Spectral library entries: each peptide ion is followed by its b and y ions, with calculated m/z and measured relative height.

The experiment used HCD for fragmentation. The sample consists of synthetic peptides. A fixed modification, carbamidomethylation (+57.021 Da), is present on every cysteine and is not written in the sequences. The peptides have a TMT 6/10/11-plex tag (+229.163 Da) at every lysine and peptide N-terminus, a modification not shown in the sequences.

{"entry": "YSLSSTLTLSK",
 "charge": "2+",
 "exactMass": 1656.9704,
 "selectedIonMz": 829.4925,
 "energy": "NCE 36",
 "productMz": [376.276, 393.234, 463.308, 480.266, 576.392, 593.350, 677.440, 680.382, 767.414, 790.524, 868.461, 891.571, 978.603, 981.545, 1065.635, 1082.593, 1265.751],
 "int": [100, 33, 44, 44, 22, 22, 22, 33, 22, 11, 22, 11, 11, 22, 22, 11, 11],
 "ion": ["y1", "b1", "y2", "b2", "y3", "b3", "y4", "b4", "b5", "y5", "b6", "y6", "y7", "b7", "y8", "b8", "y10"]}

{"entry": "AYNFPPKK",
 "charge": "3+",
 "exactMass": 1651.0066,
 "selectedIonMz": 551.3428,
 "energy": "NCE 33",
 "productMz": [301.207, 376.276, 415.797, 464.323, 537.857, 578.314, 594.879, 638.876, 676.411, 725.382, 830.586, 927.639],
 "int": [22, 33, 5, 100, 23, 40, 20, 12, 29, 34, 11, 17],
 "ion": ["b1", "y1", "y3^2", "y4^2", "y5^2", "b3", "y6^2", "b7^2", "y7^2", "b4", "y3", "y4"]}

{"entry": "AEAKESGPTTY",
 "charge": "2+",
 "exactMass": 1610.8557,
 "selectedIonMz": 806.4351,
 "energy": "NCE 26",
 "productMz": [182.081, 283.129, 301.207, 430.250, 481.229, 494.297, 501.287, 537.813, 538.251, 566.324, 625.283, 665.374, 715.898, 754.325, 858.545, 1074.620, 1131.641, 1182.620, 1311.663],
 "int": [1, 3, 12, 18, 8, 31, 5, 18, 4, 24, 4, 58, 100, 2, 7, 8, 9, 11, 7],
 "ion": ["y1", "y2", "b1", "b2", "y4", "b5^2", "b3", "b6^2", "y5", "b7^2", "y6", "b9^2", "b10^2", "y7", "b4", "b6", "b7", "y9", "y10"]}

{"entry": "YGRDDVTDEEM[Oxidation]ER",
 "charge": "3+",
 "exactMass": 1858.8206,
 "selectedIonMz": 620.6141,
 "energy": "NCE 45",
 "productMz": [175.119, 303.682, 304.162, 361.195, 393.234, 418.709, 450.255, 468.243, 518.767, 576.280, 580.240, 606.356, 640.801, 705.323, 709.282, 721.383, 734.304, 824.309, 836.410, 843.362, 1024.425, 1151.553, 1280.596, 1409.638],
 "int": [75, 14, 17, 36, 14, 100, 15, 7, 7, 88, 1, 1, 26, 14, 2, 2, 2, 1, 6, 3, 1, 5, 2, 1],
 "ion": ["y1", "b3^2", "y2", "b4^2", "b1", "b5^2", "b2", "b6^2", "b7^2", "b8^2", "y4", "b3", "b9^2", "b10^2", "y5", "b4", "y12^2", "y6", "b5", "b12^2", "y8", "b8", "b9", "b10"]}

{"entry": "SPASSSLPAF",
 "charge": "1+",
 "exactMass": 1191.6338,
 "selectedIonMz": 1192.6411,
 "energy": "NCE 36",
 "productMz": [166.086, 237.123, 317.202, 334.176, 414.255, 447.260, 485.292, 572.324, 659.356, 746.388, 859.472, 956.525, 1027.562],
 "int": [1, 3, 75, 13, 3, 2, 27, 37, 64, 100, 19, 2, 2],
 "ion": ["y1", "y2", "b1", "y3", "b2", "y4", "b3", "b4", "b5", "b6", "b7", "b8", "b9"]}

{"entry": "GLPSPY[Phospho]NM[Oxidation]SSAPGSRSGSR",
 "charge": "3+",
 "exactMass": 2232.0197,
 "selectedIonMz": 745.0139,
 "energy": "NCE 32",
 "productMz": [175.119, 287.192, 319.172, 400.276, 402.210, 406.204, 437.728, 481.244, 524.760, 584.361, 655.299, 706.359, 803.412, 825.341, 914.419, 917.383, 924.443, 1038.486, 1430.622],
 "int": [21, 14, 9, 71, 100, 9, 28, 22, 21, 37, 5, 17, 10, 18, 7, 35, 9, 20, 7],
 "ion": ["y1", "b1", "y3", "b2", "y8^2", "y4", "y9^2", "y10^2", "y11^2", "b4", "y13^2", "y7", "y8", "y15^2", "b15^2", "y17^2", "b6", "b7", "b11"]}

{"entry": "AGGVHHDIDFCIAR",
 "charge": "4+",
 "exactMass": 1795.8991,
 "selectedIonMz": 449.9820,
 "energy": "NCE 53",
 "productMz": [120.081, 175.119, 246.156, 301.207, 326.192, 358.229, 359.240, 394.722, 415.250, 452.235, 514.319, 519.271, 651.378],
 "int": [100, 51, 36, 12, 3, 16, 25, 3, 72, 10, 49, 9, 19],
 "ion": ["F immonium", "y1", "y2", "b1", "b5^2", "b2", "y3", "b6^2", "b3", "b7^2", "b4", "y4", "b5"]}